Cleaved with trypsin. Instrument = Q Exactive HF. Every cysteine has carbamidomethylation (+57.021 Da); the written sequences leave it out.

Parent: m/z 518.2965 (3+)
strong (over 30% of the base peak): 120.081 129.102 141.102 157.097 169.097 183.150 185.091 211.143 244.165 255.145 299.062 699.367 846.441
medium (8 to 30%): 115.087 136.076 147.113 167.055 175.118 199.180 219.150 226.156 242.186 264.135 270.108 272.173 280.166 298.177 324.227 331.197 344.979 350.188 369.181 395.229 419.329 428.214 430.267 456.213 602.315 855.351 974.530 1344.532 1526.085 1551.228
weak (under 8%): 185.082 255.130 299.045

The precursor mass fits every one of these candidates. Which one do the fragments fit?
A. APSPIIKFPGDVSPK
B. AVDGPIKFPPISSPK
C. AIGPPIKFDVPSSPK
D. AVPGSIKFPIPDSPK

A: APSPIIKFPGDVSPK. The number of matched b and y ions is 10 for A, 3 for B, 3 for C and 3 for D.

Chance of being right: 0.99
Assigned peaks:
ion	m/z
y1	147.11
y2	244.17
y3	331.20
y4	430.27
y6	602.32
y7	699.37
y7++	350.19
y8	846.44
y9	974.53
b2	169.10
y1-H2O	129.10
y2-H2O	226.16
y3-H2O++	157.10
a2	141.10
internal PI-CO	183.15
internal PS	185.09
internal PI	211.14
internal IK	242.19
internal PGD	270.11
internal SPI-H2O	280.17
internal SPI	298.18
internal PII	324.23
internal PSPI	395.23
immonium F	120.08